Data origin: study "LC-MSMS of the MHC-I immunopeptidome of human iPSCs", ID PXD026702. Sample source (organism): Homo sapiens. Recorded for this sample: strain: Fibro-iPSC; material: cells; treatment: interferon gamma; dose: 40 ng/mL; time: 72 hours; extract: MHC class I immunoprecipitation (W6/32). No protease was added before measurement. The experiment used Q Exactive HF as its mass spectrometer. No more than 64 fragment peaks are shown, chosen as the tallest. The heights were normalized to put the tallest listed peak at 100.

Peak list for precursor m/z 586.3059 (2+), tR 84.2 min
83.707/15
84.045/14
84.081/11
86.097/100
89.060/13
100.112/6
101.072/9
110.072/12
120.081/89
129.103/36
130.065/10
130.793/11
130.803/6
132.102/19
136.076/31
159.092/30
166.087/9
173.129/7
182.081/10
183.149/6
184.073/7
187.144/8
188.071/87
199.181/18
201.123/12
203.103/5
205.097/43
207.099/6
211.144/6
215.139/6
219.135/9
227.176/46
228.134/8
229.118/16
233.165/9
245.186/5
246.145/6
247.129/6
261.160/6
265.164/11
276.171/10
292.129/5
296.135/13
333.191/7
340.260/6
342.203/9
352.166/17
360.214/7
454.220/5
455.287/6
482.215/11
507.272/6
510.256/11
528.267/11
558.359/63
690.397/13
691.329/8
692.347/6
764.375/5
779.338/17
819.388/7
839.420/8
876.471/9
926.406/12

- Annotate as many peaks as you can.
  84.08  Imm-K-NH3
86.10  Imm-L/I
110.07  Imm-H
120.08  Imm-F
159.09  Imm-W
205.10  y1
296.14  b3
333.19  y2
454.22  a4
482.22  b4
507.27  y7^2+
690.40  y5
692.35  b6
839.42  b7
876.47  y6

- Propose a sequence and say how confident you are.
  SAHWPIFKW
How sure: secure, 99%

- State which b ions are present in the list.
  b3, b4, b6 and b7.

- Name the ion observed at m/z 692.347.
  Ion: b6. m/z: 692.347. Corresponds to the first 6 residues (SAHWPI), charge 1+.